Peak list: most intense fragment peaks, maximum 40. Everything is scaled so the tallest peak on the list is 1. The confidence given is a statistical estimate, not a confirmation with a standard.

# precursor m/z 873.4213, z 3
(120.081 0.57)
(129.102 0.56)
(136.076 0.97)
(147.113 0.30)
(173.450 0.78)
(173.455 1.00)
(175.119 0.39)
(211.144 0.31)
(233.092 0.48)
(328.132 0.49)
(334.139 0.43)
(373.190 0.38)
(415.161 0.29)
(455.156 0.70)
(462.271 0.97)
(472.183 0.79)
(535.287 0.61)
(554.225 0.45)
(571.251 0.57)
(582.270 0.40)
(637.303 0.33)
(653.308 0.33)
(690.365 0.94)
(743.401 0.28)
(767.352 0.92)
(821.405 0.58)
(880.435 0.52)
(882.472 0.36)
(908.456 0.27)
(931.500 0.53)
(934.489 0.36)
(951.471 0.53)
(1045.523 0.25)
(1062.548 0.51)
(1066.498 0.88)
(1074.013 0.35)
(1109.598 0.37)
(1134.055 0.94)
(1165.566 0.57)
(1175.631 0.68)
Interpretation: YSTPYNDELKEIVDALNAFMER
Match probability: 90%
Other candidates: none close
PTMs: none | Formula: C116H176N28O39S | Order taken from the database: Y1-T3, P4-I12, F19-E21
Assigned peaks: immonium F = 120.081 | immonium Y = 136.076 | y1 = 175.119 | b2-H2O = 233.092 | b3-H2O = 334.139 | y4 = 582.270 | y5 = 653.308 | y6 = 767.352 | y7 = 880.435 | y8 = 951.471 | y9 = 1066.498 | y19²⁺ = 1134.055 | y10 = 1165.566

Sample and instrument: Species in the dataset: Sulfurospirillum multivorans and Sulfurospirillum cavolei NBRC 109482. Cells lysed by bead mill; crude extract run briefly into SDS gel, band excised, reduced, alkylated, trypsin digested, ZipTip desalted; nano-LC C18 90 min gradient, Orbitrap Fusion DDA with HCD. enzyme=trypsin. Fragment spectra were generated by HCD and measured on Orbitrap Fusion.